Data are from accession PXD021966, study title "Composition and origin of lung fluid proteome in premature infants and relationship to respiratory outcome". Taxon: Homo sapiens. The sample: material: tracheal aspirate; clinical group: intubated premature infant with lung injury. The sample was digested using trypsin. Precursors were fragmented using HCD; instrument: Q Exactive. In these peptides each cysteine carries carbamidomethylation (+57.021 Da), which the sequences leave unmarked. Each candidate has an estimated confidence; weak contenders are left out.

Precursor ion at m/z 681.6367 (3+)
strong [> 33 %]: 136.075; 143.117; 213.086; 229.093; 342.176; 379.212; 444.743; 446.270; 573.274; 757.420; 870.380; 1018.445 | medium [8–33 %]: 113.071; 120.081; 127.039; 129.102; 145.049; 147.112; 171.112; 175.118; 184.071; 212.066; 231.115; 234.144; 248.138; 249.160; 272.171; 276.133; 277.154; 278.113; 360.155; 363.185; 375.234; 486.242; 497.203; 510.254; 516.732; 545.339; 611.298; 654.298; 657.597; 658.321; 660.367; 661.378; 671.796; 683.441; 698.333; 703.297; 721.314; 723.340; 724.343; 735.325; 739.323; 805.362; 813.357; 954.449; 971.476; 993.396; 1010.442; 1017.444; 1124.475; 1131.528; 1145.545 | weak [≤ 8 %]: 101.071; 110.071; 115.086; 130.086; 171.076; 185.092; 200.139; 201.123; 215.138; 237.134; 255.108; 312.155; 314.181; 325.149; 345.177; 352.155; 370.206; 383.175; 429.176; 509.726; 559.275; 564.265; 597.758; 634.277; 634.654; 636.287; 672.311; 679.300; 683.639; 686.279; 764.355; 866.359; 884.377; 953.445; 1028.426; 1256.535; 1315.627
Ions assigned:
* 101.071 = a1
* 120.081 = immonium F
* 129.102 = y1-H2O
* 130.086 = y1-NH3
* 136.075 = immonium Y
* 147.112 = y1
* 234.144 = y2
* 248.138 = a2
* 276.133 = b2
* 345.177 = y3-H2O
* 360.155 = b3-NH3
* 363.185 = y3
* 510.254 = y4
* 611.298 = y5
* 634.277 = b6-H2O
* 698.333 = y6
* 721.314 = b7-H2O
* 739.323 = b7
* 813.357 = y7
* 870.380 = y8
* 884.377 = y16(2+)
* 1010.442 = y9-NH3
* 1124.475 = y10-NH3
ID: QFTSSTSYNR(cit)GDSTFESK
ID confidence: probable, 90%
Mods: citrullination on R10; Precursor error: +0.9 ppm; Intensity explained: 24%; Backbone bonds with an ion: 10 of 17; Source protein: Fibrinogen alpha chain (FGA, P02671); Taxon: Homo sapiens; Observed mass: 2041.888 Da; Order not shown by the fragments: Q1-F2, T3-S7, Y8-R10